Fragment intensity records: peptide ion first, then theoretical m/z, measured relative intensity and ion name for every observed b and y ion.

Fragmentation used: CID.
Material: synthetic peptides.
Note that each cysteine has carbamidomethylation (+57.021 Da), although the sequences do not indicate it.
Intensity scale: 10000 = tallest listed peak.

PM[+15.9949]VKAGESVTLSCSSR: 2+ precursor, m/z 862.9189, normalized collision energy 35
245.095	282 b2
262.151	56 y2
344.164	978 b3
349.183	272 y3
408.700	942 b8 2+
455.227	177 y8 2+
458.234	248 b9 2+
472.259	996 b4
509.214	1256 y4
543.296	1152 b5
563.264	246 y10 2+
565.300	261 b11 2+
596.246	3164 y5
600.317	1010 b6
627.293	466 y12 2+
691.341	1976 y13 2+
709.330	1698 y6
729.360	1910 b7
732.347	577 b14 2+
740.875	2374 y14 2+
775.863	666 b15 2+
810.377	4529 y7
814.393	1471 y15 2+
816.392	1335 b8
909.446	1797 y8
915.460	1177 b9
996.478	4800 y9
1016.508	354 b10
1125.521	1164 y10
1129.592	1254 b11
1182.542	9233 y11
1216.624	488 b12
1253.579	10000 y12
1376.655	199 b13
1381.674	2395 y13
1463.687	207 b14
1480.742	1379 y14
1550.719	188 b15

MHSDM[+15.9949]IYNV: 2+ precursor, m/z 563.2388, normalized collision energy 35
232.129	2323 y2
236.086	13 b4 2+
269.107	181 b2
356.139	77 b3
395.193	1675 y3
447.678	1482 b7 2+
471.166	234 b4
497.719	247 y8 2+
504.699	10000 b8 2+
508.277	476 y4
618.201	603 b5
655.312	113 y5
731.285	3108 b6
770.339	541 y6
857.371	141 y7
894.348	5942 b7
994.430	38 y8
1008.391	1271 b8

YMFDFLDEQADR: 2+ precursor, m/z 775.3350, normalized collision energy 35
290.146	462 y2
295.111	2164 b2
361.183	1106 y3
367.159	111 y6 2+
442.180	941 b3
489.242	2246 y4
497.235	455 y8 2+
557.206	2480 b4
618.284	3677 y5
628.283	3721 y10 2+
693.803	1309 y11 2+
704.275	3149 b5
733.311	10000 y6
817.359	2747 b6
846.395	7144 y7
932.386	2037 b7
993.464	5190 y8
1061.428	1013 b8
1108.491	5234 y9
1189.487	1241 b9
1255.559	8872 y10
1260.524	814 b10
1375.551	1458 b11
1386.599	212 y11

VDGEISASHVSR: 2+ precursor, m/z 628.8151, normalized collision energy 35
175.119	8 y1
215.103	262 b2
262.151	779 y2
272.124	416 b3
328.677	124 y6 2+
361.219	737 y3
372.193	281 y7 2+
401.167	1531 b4
428.735	1048 y8 2+
493.257	336 y9 2+
498.243	1471 b10 2+
498.278	1471 y4
514.251	816 b5
521.767	7974 y10 2+
579.281	1542 y11 2+
585.310	3066 y5
601.283	548 b6
656.347	2622 y6
672.320	252 b7
743.379	10000 y7
759.352	143 b8
856.464	3979 y8
896.411	539 b9
985.506	171 y9
995.479	1129 b10
1042.528	632 y10
1082.511	329 b11
1157.555	123 y11

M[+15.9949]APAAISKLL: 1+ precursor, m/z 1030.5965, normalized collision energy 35
316.133	25 b3
373.281	142 y3
387.170	172 b4
458.207	941 b5
460.313	529 y4
571.291	3184 b6
573.397	441 y5
644.434	416 y6
658.323	1155 b7
715.471	72 y7
786.418	2032 b8
812.524	3530 y8
883.561	133 y9
899.502	10000 b9